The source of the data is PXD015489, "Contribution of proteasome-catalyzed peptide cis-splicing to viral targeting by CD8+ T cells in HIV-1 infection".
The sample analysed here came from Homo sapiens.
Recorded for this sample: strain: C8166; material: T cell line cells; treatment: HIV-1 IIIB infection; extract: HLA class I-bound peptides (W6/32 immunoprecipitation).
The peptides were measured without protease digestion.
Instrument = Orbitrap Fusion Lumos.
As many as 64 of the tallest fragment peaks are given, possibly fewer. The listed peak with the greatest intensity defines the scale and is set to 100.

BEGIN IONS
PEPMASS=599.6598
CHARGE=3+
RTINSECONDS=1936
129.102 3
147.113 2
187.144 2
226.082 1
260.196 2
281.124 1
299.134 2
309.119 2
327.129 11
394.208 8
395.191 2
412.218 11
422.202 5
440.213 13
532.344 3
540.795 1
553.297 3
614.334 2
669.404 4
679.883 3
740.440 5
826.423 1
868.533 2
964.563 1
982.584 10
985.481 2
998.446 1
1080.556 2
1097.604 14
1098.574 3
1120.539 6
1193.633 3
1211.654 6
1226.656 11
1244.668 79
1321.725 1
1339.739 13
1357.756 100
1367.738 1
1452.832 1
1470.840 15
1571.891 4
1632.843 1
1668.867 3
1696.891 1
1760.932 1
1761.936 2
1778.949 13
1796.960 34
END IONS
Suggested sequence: (-17.03)-QNTIIFDNKAHSGKIK, very high
Modified residues: cyclisation to pyroglutamate on the N-terminus | Formula: C80H129N23O24 | Calculated mass: 1795.9581 Da | Precursor mass error: -0.3 ppm | Share of listed intensity explained: 84% | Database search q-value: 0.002 | Protein match: Mucolipin-2 (MCOLN2, Q8IZK6) | Position in protein: 247-262 | Taxon: Homo sapiens | Neutral mass: 1795.958 Da | Residues whose order the peaks leave open: Q1-N2, S12-K14
Annotation:
- 147.113: y1+ +K
- 260.196: y2+ +I
- 532.344: y5+ +SGK
- 669.404: y6+ +H
- 740.440: y7+ +A
- 868.533: y8+ +K
- 982.584: y9+ +N
- 1097.604: y10+ +D
- 1244.668: y11+ +F
- 1357.756: y12+ +I
- 1470.840: y13+ +I
- 1571.891: y14+ +T
- 226.082: b2+ +(-17.03)-QN
- 327.129: b3+ +T
- 440.213: b4+ +I
- 553.297: b5+ +I
- 129.102: y1-H2O+
- 964.563: y9-H2O+
- 540.795: y10-NH3++
- 1226.656: y11-H2O+
- 1339.739: y12-H2O+
- 1452.832: y13-H2O+
- 309.119: b3-H2O+
- 422.202: b4-H2O+
- 1632.843: b15-H2O+
- 299.134: a3+
- 412.218: a4+
- 1796.960: precursor+